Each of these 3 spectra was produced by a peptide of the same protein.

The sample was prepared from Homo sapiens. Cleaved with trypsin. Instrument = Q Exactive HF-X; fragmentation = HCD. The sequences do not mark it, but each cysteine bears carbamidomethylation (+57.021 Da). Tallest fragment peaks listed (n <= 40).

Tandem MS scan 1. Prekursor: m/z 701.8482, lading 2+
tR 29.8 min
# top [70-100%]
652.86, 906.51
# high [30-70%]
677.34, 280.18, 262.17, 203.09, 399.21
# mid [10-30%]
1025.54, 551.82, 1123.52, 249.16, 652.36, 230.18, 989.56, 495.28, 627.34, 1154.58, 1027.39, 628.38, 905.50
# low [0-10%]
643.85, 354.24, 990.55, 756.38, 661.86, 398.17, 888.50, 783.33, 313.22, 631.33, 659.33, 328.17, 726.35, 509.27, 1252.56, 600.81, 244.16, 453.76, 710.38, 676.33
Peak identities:
b2: 203.09
internal PK(+4): 230.18
y2-H2O: 262.17
y2: 280.18
internal PAGGD: 398.17
b4-H3PO4: 399.21
y9++: 453.76
y10-H3PO4++: 495.28
y11-H3PO4++: 551.82
y11++: 600.81
b6-H3PO4: 628.38
p-H3PO4++: 652.86
y7-H2O: 659.33
y7: 677.34
b6: 726.35
y9-H2O: 888.50
y9: 906.51
y10-H3PO4: 989.56
b11-H3PO4: 1025.54
b11: 1123.52
b12-H3PO4: 1154.58
b12: 1252.56
Proposed peptide: AMLT(ph)PK(+4)PAGGDEK(+4)
Chance of being right: 99%
Next best: -

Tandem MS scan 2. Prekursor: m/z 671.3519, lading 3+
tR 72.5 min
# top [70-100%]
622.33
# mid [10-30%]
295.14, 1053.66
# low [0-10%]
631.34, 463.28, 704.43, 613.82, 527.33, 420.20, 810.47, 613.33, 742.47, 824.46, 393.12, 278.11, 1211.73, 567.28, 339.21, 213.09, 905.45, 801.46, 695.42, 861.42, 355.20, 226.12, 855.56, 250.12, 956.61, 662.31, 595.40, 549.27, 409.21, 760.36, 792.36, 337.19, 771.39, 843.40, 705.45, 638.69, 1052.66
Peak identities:
b3-H3PO4: 295.14
internal PVGT: 355.20
b3: 393.12
internal PDPV: 409.21
y4: 463.28
y9++: 527.33
internal PDPVGT: 567.28
y5: 595.40
p-H3PO4+++: 638.69
y13-H2O++: 695.42
y13++: 704.43
y6: 742.47
b8-H3PO4: 760.36
y15-H2O++: 801.46
y15++: 810.47
y7: 855.56
b9-H3PO4: 861.42
y8: 956.61
y9: 1053.66
y11: 1211.73
Proposed peptide: S(ph)PQPDPVGTPTIFK(+4)PQSK(+4)
Chance of being right: 99%
Next best: -

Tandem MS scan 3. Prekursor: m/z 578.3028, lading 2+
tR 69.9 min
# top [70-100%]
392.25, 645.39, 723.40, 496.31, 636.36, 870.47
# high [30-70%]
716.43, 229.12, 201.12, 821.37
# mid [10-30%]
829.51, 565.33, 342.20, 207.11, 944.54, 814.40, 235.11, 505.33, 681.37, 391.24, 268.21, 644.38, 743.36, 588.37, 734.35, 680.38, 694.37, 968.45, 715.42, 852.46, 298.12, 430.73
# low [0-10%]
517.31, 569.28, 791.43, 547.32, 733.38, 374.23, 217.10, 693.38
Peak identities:
a2: 201.12
b2: 229.12
b3: 342.20
y4-H2O: 374.23
y4: 392.25
y5: 505.33
y6-H3PO4: 588.37
y7-H3PO4: 645.39
y8-H3PO4: 716.43
y7: 743.36
y8: 814.40
y9-H3PO4: 829.51
y10-H3PO4: 944.54
Proposed peptide: LDLAGT(ph)LPGSK(+4)
Chance of being right: 99%
Next best: -

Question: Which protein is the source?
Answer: Proliferation marker protein Ki-67 (MKI67, P46013).